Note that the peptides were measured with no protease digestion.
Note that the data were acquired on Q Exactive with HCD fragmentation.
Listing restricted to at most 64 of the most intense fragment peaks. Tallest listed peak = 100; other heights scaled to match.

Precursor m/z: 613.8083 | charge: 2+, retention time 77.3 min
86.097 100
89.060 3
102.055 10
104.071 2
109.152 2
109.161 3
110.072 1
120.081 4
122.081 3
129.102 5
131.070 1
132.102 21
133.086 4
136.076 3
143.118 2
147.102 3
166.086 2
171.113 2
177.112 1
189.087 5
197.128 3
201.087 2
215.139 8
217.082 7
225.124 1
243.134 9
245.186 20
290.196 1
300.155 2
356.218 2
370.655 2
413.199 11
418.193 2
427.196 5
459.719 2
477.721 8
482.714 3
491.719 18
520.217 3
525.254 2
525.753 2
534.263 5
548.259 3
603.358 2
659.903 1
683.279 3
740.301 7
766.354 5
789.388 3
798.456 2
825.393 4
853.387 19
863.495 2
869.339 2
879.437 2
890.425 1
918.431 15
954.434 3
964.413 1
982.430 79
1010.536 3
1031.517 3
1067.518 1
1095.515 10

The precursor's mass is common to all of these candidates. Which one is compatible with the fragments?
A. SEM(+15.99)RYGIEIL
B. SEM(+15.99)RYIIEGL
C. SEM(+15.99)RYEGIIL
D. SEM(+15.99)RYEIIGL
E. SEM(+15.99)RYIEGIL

SEM(+15.99)RYGIEIL (A). Matched b and y ions: 15 for A, 8 for B, 12 for C, 8 for D and 11 for E.

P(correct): 0.99
Ion assignments: 86.097 is immonium L/I | 102.055 is immonium E | 132.102 is y1 | 136.076 is immonium Y | 143.118 is internal GI-CO | 171.113 is internal GI | 189.087 is a2 | 215.139 is internal IE-CO | 217.082 is b2 | 225.124 is internal IE-H2O | 243.134 is internal IE | 245.186 is y2 | 300.155 is internal GIE | 356.218 is y3-H2O | 370.655 is b6++ | 418.193 is b7-H2O++ | 427.196 is b7++ | 482.714 is b8-H2O++ | 491.719 is b8++ | 520.217 is b4 | 548.259 is b9++ | 683.279 is b5 | 740.301 is b6 | 789.388 is b7-CH4SO | 825.393 is a7 | 853.387 is b7 | 863.495 is y7 | 918.431 is b8-CH4SO | 954.434 is a8 | 964.413 is b8-H2O | 982.430 is b8 | 1010.536 is y8 | 1031.517 is b9-CH4SO | 1067.518 is a9 | 1095.515 is b9